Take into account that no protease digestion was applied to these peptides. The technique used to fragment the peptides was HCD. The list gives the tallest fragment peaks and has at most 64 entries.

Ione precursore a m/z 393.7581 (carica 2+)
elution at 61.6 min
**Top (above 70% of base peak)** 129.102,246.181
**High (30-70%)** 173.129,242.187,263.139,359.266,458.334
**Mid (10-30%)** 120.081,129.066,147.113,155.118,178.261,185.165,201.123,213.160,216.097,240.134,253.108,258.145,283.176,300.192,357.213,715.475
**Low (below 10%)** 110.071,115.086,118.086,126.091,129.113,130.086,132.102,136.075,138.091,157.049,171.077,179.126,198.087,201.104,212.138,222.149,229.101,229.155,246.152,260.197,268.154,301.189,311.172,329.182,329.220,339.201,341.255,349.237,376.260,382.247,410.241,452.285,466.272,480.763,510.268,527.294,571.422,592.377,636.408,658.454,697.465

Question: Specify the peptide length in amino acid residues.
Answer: It contains 8 residues.

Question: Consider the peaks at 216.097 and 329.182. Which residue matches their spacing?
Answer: Measured gap 113.085 versus residue mass 113.084: a match to leucine or isoleucine (L/I).

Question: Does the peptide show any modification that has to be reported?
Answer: No modification to report.

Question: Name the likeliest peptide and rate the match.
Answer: AGSIVLKV - 98%

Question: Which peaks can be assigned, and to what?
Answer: [(118.086, "y1 +V"), (246.181, "y2 +K"), (359.266, "y3 +L"), (458.334, "y4 +V"), (571.422, "y5 +I"), (658.454, "y6 +S"), (715.475, "y7 +G"), (129.066, "b2 +AG"), (216.097, "b3 +S"), (329.182, "b4 +I"), (229.155, "y2-NH3"), (341.255, "y3-H2O"), (697.465, "y7-H2O"), (349.237, "y7-H2O(2+)"), (198.087, "b3-H2O"), (311.172, "b4-H2O"), (410.241, "b5-H2O"), (301.189, "a4"), (240.134, "internal-GSI-H2O"), (258.145, "internal-GSI"), (300.192, "internal-SIV"), (357.213, "internal-GSIV")]

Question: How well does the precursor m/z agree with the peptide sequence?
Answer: A theoretical m/z of 393.7578 puts the error at +0.7 ppm.

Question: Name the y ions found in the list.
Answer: y1, y2, y3, y4, y5, y6 and y7.

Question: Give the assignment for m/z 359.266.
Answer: m/z 359.266 is due to y3, that is, the last 3 residues (LKV), charge 1+.

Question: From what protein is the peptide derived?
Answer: Actin-related protein 2/3 complex subunit 5 (ARPC5, O15511), residues 75 to 82.